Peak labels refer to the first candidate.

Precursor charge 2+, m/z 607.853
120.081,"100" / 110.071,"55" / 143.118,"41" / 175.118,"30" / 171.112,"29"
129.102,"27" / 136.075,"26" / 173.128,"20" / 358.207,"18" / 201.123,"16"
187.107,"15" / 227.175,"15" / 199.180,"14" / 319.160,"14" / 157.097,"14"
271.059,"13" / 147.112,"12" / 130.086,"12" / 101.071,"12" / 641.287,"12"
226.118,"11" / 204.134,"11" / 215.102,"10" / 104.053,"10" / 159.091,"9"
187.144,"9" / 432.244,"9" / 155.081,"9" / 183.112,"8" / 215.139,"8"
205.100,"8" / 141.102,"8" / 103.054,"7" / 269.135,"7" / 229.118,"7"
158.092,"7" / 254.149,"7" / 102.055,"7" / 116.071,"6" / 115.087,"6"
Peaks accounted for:
y1 +K	147.112
y2 +D(cam)	319.160
y3 +L	432.244
b2 +AV	171.112
y1-H2O	129.102
y1-NH3	130.086
a2	143.118
imm E	102.055
Possible identities:
#1 AVLSAVELLD(cam)K	tentative
Neutral mass: 1213.691 Da

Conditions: Sample source (organism): Rattus norvegicus. Digestion: trypsin.